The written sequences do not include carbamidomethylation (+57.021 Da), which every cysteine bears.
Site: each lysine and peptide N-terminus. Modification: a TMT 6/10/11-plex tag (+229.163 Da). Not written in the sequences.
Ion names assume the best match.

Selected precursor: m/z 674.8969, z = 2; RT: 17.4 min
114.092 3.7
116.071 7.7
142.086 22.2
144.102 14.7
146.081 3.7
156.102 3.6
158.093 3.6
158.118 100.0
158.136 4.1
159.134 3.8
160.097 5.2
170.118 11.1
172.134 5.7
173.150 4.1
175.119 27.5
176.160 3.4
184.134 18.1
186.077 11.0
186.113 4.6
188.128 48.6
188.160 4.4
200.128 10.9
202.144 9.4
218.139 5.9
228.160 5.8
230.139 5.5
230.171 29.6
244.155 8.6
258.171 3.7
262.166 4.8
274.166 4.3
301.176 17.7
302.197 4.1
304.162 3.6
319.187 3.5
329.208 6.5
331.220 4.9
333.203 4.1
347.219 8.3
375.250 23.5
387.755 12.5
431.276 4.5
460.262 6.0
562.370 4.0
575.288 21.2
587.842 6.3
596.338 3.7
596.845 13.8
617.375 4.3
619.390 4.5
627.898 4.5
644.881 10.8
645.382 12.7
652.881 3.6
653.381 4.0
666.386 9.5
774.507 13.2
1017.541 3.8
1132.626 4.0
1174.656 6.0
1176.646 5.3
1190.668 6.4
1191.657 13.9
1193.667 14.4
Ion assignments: y1-NH3 at 158.093, y1 at 175.119, intact tag at 230.171, y2 at 304.162, b1 at 331.220, y4²⁺ at 387.755, b2 at 460.262, b3 at 575.288, b6²⁺ at 587.842, parent-NH3²⁺ at 666.386, y4 at 774.507
Likeliest peptide: TEDKIER
Conf.: 0.95
Precursor mass error: +2.1 ppm | Cleavages seen: 5 of 6 | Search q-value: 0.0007 | Species: Mus musculus | Observed mass: 1347.779 Da

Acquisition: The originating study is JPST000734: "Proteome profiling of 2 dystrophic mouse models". The sample was taken from Mus musculus. Experimental condition: strain: C57BL/6 background; material: tibialis anterior muscle; health: mixed: healthy and Duchenne muscular dystrophy models; time: 80 weeks of age; multiplexed genotypes: wild type, mdx, mdx52 (3 mice each); fraction: IEF fraction 60. Digestion of the proteins employed trypsin. Spectra were recorded on Q Exactive using HCD fragmentation.